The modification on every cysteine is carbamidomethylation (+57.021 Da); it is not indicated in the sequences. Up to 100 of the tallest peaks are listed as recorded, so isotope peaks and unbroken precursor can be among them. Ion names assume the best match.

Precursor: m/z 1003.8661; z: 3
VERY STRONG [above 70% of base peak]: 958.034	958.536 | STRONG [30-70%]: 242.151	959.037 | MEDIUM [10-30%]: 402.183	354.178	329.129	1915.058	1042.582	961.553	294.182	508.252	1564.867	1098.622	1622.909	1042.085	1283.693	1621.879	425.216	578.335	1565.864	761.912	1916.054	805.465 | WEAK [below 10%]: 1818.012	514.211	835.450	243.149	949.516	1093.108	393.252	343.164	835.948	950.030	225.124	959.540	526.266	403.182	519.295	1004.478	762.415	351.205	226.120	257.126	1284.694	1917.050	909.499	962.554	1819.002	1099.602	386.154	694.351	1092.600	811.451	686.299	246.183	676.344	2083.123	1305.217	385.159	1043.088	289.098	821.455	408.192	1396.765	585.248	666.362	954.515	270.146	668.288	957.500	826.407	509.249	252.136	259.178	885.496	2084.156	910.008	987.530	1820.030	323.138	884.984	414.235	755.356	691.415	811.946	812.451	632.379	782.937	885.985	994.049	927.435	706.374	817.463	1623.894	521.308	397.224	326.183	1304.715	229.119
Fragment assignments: 246.183 is y_2 | 393.252 is y_3 | 521.308 is y_4 | 578.335 is y_5 | 691.415 is y_6 | 805.465 is y_7 | 961.553 is y_9 | 1098.622 is y_10 | 1283.693 is y_12 | 1396.765 is y_13 | 1564.867 is y_15 | 782.937 is y_15^2 | 1621.879 is y_16 | 811.451 is y_16^2 | 1818.012 is y_18 | 909.499 is y_18^2 | 1915.058 is y_19 | 958.034 is y_19^2 | 2083.123 is y_21 | 1042.085 is y_21^2 | 1092.600 is y_22^2 | 1304.715 is y_27^2 | 242.151 is b_2 | 402.183 is b_3 | 755.356 is b_7 | 826.407 is b_8 | 927.435 is b_9 | 949.516 is y_19-NH3^2 | 225.124 is b_2-NH3 | 385.159 is b_3-NH3 | 226.120 is int PAG | 252.136 is int ATP-H2O | 257.126 is int AGQ | 270.146 is int ATP | 289.098 is int QC | 294.182 is int PPV | 329.129 is int CPA | 351.205 is int PPVG | 354.178 is int PAGQ | 386.154 is int QCP | 425.216 is int PAGQA | 519.295 is int PAPPVG | 526.266 is int PAGQAT | 811.946 is y_16^2+i | 812.451 is y_16^2+2i | 910.008 is y_18^2+i | 958.536 is y_19^2+i | 959.037 is y_19^2+2i | 959.540 is y_19^2+3i | 962.554 is y_9+i | 1042.582 is y_21^2+i | 1043.088 is y_21^2+2i | 1093.108 is y_22^2+i | 1284.694 is y_12+i | 1305.217 is y_27^2+i | 1565.864 is y_15+i | 1819.002 is y_18+i | 1916.054 is y_19+i | 1917.050 is y_19+2i
Matches:
  LQCPAGQATPAPPVGPALGQHGVNIGQFVK 99%
PTMs: only the fixed ones; Molecular formula: C134H213N39O38S; Calculated monoisotopic mass: 3008.5654 Da; Precursor error: +3.7 ppm; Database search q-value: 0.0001; Source protein: Large ribosomal subunit protein uL11 (rplK, Q1Q132); Protein positions: 11-40; Taxon: Kuenenia stuttgartiensis; Residues the ladder does not order: L1-Q2, P4-Q7, P10-A11, P13-V14, P16-A17, G19-Q20, G22-V23, V29-K30

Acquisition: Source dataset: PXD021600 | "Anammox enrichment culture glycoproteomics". The study covers Candidatus Kuenenia stuttgartensis and Candidatus Brocadia sapporoensis. Bead-beating lysis, TCA precipitation, reduction/alkylation, trypsin digestion, HLB desalting, optional ZIC glycopeptide enrichment or in-gel digestion; nanoLC C18 on Q Exactive Plus, DDA top10 (MS2 17K or 140K resolution). Conditions of this sample: material: enrichment culture biomass. Proteins were proteolysed with trypsin. Ions fragmented via HCD.